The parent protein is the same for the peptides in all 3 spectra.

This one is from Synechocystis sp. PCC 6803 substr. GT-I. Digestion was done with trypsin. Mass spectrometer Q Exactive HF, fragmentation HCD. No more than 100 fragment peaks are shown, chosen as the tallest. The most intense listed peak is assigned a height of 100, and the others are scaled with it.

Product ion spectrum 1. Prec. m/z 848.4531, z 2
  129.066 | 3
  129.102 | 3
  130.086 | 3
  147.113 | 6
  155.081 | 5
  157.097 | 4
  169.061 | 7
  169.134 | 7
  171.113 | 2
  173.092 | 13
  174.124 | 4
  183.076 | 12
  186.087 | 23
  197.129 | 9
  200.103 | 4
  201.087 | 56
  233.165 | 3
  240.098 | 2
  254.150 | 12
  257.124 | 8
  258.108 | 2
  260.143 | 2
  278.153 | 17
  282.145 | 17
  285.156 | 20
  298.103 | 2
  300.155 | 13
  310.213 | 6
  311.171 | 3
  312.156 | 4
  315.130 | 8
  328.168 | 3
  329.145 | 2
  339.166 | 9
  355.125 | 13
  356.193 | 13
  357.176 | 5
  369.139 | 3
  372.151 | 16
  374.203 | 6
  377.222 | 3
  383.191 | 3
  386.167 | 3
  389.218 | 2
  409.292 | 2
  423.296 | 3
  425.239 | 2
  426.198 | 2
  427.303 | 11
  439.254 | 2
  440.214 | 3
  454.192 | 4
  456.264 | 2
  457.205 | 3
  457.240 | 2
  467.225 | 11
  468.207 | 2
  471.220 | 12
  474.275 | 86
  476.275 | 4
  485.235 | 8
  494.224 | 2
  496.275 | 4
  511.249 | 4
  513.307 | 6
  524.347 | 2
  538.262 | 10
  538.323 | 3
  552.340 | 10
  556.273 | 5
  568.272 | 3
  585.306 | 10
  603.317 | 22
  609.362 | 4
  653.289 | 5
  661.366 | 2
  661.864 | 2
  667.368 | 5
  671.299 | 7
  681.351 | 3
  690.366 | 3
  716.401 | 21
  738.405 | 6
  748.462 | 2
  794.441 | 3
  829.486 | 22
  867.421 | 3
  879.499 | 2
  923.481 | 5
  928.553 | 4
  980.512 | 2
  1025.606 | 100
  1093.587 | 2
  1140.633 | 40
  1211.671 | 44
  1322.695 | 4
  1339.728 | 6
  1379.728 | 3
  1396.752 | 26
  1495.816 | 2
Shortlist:
1. EAVGQADPVLLEPVMK, 0.99
Assigned peaks: 129.10 is y1-H2O; 130.09 is y1-NH3; 147.11 is y1; 157.10 is internal-VG; 169.13 is internal-PV-CO; 171.11 is internal-AV; 173.09 is a2; 183.08 is b2-H2O; 186.09 is internal-GQ; 197.13 is internal-PV; 200.10 is internal-QA; 201.09 is b2; 257.12 is internal-GQA; 260.14 is y2-H2O; 278.15 is y2; 282.15 is b3-H2O; 285.16 is internal-VGQ; 300.16 is b3; 310.21 is internal-PVL; 312.16 is internal-DPV; 315.13 is internal-QAD; 328.17 is internal-PVM; 339.17 is b4-H2O; 356.19 is internal-AVGQ; 357.18 is b4; 372.15 is internal-GQAD; 377.22 is y3; 383.19 is internal-ADPV; 423.30 is internal-PVLL; 425.24 is internal-DPVL; 439.25 is internal-LEPV; 456.26 is y8-NH3^2; 457.24 is a5; 467.23 is b5-H2O; 468.21 is b5-NH3; 474.28 is y4; 485.24 is b5; 513.31 is y9^2; 538.26 is b6-H2O; 552.34 is internal-PVLLE; 556.27 is b6; 585.31 is y5-H2O; 603.32 is y5; 653.29 is b7-H2O; 661.37 is y12-H2O^2; 661.86 is y12-H2O^2 M+1; 671.30 is b7; 690.37 is y13-NH3^2; 716.40 is y6; 829.49 is y7; 867.42 is b9; 928.55 is y8; 980.51 is b10; 1025.61 is y9; 1093.59 is b11; 1140.63 is y10; 1211.67 is y11; 1322.70 is y12-NH3; 1339.73 is y12; 1379.73 is y13-NH3; 1396.75 is y13; 1495.82 is y14

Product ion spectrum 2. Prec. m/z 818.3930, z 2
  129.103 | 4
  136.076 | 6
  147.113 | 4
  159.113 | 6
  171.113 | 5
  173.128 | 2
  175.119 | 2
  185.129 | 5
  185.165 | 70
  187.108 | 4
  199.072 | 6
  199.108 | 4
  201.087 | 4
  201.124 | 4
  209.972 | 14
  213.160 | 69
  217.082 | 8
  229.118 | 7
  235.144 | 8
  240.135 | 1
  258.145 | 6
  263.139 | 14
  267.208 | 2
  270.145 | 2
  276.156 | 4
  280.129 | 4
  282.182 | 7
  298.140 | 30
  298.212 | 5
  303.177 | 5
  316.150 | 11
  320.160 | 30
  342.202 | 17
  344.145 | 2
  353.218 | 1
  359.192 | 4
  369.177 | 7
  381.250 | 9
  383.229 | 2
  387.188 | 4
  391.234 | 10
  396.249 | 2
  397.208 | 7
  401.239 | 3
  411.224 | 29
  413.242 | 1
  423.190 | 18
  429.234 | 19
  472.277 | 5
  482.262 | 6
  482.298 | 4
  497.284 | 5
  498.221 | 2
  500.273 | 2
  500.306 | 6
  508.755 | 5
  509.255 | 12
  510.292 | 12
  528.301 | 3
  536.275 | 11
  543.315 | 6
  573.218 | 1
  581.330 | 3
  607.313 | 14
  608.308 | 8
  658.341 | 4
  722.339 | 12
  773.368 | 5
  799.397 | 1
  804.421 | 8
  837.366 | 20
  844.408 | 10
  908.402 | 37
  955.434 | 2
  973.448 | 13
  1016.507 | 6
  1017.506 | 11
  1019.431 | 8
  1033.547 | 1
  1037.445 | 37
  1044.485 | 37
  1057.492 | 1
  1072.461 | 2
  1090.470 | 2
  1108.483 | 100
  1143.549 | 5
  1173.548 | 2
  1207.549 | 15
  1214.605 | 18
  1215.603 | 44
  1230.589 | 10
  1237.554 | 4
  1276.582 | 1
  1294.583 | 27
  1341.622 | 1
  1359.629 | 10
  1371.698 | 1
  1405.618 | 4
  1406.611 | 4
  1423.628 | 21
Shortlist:
1. LVESVAEADDALM[Oxidation]EK, 0.99
Assigned peaks: 129.10 is y1-H2O; 147.11 is y1; 159.11 is internal-SV-CO; 171.11 is internal-VA; 185.13 is internal-AL; 185.17 is a2; 187.11 is internal-SV; 199.07 is internal-ES-H2O; 201.09 is internal-AE; 201.12 is internal-VE-CO; 213.16 is b2; 217.08 is internal-ES; 229.12 is internal-VE; 258.15 is y2-H2O; 276.16 is y2; 298.14 is internal-VES-H2O; 316.15 is internal-VES; 342.20 is b3; 359.19 is y3-CH4SO; 387.19 is internal-ESVA; 401.24 is a4; 411.22 is b4-H2O; 423.19 is y3; 429.23 is b4; 472.28 is y4-CH4SO; 500.31 is a5; 510.29 is b5-H2O; 528.30 is b5; 536.28 is y4; 543.32 is y5-CH4SO; 581.33 is b6-H2O; 607.31 is y5; 658.34 is y6-CH4SO; 722.34 is y6; 773.37 is y7-CH4SO; 837.37 is y7; 844.41 is y8-CH4SO; 908.40 is y8; 973.45 is y9-CH4SO; 1019.43 is y9-H2O; 1037.45 is y9; 1044.49 is y10-CH4SO; 1090.47 is y10-H2O; 1108.48 is y10; 1143.55 is y11-CH4SO; 1207.55 is y11; 1230.59 is y12-CH4SO; 1276.58 is y12-H2O; 1294.58 is y12; 1359.63 is y13-CH4SO; 1405.62 is y13-H2O; 1406.61 is y13-NH3; 1423.63 is y13

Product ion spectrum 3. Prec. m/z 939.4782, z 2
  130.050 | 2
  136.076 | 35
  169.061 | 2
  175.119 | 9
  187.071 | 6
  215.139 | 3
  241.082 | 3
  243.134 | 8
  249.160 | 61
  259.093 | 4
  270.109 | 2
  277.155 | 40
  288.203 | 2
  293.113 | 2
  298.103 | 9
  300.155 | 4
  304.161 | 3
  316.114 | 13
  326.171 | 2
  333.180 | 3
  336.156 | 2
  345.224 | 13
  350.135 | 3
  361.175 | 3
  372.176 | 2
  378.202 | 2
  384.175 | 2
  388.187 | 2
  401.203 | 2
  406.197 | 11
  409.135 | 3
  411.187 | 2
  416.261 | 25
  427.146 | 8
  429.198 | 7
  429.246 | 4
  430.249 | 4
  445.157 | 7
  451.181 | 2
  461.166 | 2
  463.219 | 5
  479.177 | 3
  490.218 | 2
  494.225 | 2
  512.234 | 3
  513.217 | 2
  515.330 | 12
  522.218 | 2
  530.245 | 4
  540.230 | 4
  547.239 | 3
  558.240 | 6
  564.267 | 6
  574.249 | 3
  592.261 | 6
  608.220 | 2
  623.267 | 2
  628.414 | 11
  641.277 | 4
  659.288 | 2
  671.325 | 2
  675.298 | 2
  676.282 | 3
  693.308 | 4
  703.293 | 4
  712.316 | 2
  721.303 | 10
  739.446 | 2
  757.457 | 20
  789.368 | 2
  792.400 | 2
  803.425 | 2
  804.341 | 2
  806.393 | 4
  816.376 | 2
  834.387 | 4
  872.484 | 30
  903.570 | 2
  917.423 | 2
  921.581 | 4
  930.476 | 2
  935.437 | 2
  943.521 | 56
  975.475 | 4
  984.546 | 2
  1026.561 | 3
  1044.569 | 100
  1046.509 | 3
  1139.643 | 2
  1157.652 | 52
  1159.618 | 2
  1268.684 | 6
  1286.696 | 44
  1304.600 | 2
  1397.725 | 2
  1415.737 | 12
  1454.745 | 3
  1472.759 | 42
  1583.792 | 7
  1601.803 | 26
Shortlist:
1. YLEGEELTADELVAGLR, 0.99
Assigned peaks: 136.08 is immonium Y; 169.06 is internal-EG-H2O; 175.12 is y1; 187.07 is internal-EG; 215.14 is internal-LT; 241.08 is internal-EE-H2O; 243.13 is internal-LE; 249.16 is a2; 259.09 is internal-EE; 277.16 is b2; 288.20 is y2; 298.10 is internal-EGE-H2O; 300.16 is internal-LEG; 316.11 is internal-EGE; 345.22 is y3; 372.18 is internal-EEL; 378.20 is a3; 388.19 is b3-H2O; 401.20 is internal-LTAD; 406.20 is b3; 416.26 is y4; 429.20 is internal-LEGE; 445.16 is internal-EGEE; 463.22 is b4; 515.33 is y5; 564.27 is a5; 574.25 is b5-H2O; 592.26 is b5; 628.41 is y6; 693.31 is a6; 703.29 is b6-H2O; 721.30 is b6; 739.45 is y7-H2O; 757.46 is y7; 792.40 is y15-H2O^2; 806.39 is a7; 816.38 is b7-H2O; 834.39 is b7; 872.48 is y8; 917.42 is b8-H2O; 930.48 is parent-H2O^2; 935.44 is b8; 943.52 is y9; 1026.56 is y10-H2O; 1044.57 is y10; 1139.64 is y11-H2O; 1157.65 is y11; 1268.68 is y12-H2O; 1286.70 is y12; 1397.73 is y13-H2O; 1415.74 is y13; 1454.75 is y14-H2O; 1472.76 is y14; 1583.79 is y15-H2O; 1601.80 is y15

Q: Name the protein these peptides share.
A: Elongation factor G 2 (fusB, P74228).

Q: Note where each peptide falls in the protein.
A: LVESVAEADDALMEK (214-228), YLEGEELTADELVAGLR (229-245), EAVGQADPVLLEPVMK (588-603).

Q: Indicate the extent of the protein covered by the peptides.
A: In residues: 48 of 691, or 7%.